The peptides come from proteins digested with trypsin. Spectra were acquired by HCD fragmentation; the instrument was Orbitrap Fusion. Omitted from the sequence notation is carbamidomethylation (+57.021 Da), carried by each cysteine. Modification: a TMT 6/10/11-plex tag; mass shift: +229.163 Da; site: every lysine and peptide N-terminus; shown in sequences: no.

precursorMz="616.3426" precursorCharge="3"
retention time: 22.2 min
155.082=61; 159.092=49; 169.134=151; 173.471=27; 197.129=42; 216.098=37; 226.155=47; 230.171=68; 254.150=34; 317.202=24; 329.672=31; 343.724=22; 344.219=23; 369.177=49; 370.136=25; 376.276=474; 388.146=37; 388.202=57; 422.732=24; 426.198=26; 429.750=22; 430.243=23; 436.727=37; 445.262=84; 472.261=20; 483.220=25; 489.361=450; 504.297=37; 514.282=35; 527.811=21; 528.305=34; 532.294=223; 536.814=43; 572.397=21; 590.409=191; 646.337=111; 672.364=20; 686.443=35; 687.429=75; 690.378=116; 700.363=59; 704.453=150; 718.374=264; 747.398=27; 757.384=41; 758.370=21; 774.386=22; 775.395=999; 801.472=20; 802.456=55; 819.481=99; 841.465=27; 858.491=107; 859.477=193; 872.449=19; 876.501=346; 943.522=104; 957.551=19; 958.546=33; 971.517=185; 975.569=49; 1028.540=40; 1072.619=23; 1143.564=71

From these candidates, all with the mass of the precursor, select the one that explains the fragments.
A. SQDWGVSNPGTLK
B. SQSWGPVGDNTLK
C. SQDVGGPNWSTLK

Result: B, SQSWGPVGDNTLK. Looking at matched b and y ions, we get 5 for A, 18 for B and 5 for C.

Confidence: 99%
Identified fragments: 775.395 -> b5, 376.276 -> y1, 489.361 -> y2, 876.501 -> y6, 718.374 -> b4, 532.294 -> b3, 859.477 -> y6-NH3, 590.409 -> y3, 971.517 -> b7, 169.134 -> internal-PV-CO, 704.453 -> y4, 690.378 -> a4, 858.491 -> y6-H2O, 943.522 -> a7, 819.481 -> y5, 445.262 -> b2, 687.429 -> y4-NH3, 1143.564 -> b9, 230.171 -> intact tag, 155.082 -> internal-GP, 700.363 -> b4-H2O, 802.456 -> y5-NH3, 369.177 -> internal-PVGD, 159.092 -> immonium W, 975.569 -> y7, 536.814 -> y8++, 197.129 -> internal-PV, 757.384 -> b5-H2O, 1028.540 -> b8, 388.146 -> internal-GDNT, 216.098 -> internal-QS, 504.297 -> a3, 514.282 -> b3-H2O, 686.443 -> y4-H2O, 528.305 -> y8-NH3++, 254.150 -> internal-GPV, 958.546 -> y7-NH3, 747.398 -> a5, 483.220 -> internal-PVGDN, 317.202 -> b1, 1072.619 -> y8, 344.219 -> y4-NH3++, 430.243 -> y6-NH3++, 429.750 -> y6-H2O++, 343.724 -> y4-H2O++, 527.811 -> y8-H2O++, 572.397 -> y3-H2O, 758.370 -> b5-NH3, 801.472 -> y5-H2O, 957.551 -> y7-H2O, 872.449 -> b6